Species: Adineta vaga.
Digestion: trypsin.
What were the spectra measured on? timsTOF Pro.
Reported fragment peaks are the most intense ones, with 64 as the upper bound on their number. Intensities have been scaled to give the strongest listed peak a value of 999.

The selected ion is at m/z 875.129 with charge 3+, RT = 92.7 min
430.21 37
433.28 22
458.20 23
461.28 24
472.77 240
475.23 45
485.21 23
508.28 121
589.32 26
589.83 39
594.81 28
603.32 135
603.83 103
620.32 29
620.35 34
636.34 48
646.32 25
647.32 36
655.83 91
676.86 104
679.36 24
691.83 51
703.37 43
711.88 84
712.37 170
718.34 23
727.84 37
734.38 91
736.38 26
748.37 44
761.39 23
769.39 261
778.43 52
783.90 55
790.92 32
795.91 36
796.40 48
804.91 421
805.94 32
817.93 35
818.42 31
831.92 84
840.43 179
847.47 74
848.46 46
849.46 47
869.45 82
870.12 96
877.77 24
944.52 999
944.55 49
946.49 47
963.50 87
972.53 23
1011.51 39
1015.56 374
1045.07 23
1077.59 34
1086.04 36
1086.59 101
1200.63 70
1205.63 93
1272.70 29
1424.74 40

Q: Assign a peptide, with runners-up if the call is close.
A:
  ILDWHIANLEFANAAPLNC(cam)LSLK (confident, 99%)

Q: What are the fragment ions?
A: 734.38 = y6 | 847.47 = y7 | 944.52 = y8 | 472.77 = y8²⁺ | 1015.56 = y9 | 508.28 = y9²⁺ | 1086.59 = y10 | 1200.63 = y11 | 636.34 = y12²⁺ | 778.43 = b6 | 849.46 = b7 | 963.50 = b8 | 1205.63 = b10 | 603.32 = b10²⁺ | 676.86 = b11²⁺ | 712.37 = b12²⁺ | 769.39 = b13²⁺ | 804.91 = b14²⁺ | 840.43 = b15²⁺ | 594.81 = b10-NH3²⁺ | 703.37 = b12-H2O²⁺ | 795.91 = b14-H2O²⁺ | 796.40 = b14-NH3²⁺ | 831.92 = b15-NH3²⁺ | 869.45 = prec-NH3³⁺ | 485.21 = internal-PLNC(cam)

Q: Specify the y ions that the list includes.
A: y6, y7, y8, y9, y10, y11 and y12.

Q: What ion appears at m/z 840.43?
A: m/z 840.43 is due to b15²⁺, that is, the first 15 residues (ILDWHIANLEFANAA), charge 2+.

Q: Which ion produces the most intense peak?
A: The signal at m/z 944.52 is annotated y8: the last 8 residues (PLNCLSLK), charge 1+.

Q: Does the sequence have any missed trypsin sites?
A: Zero.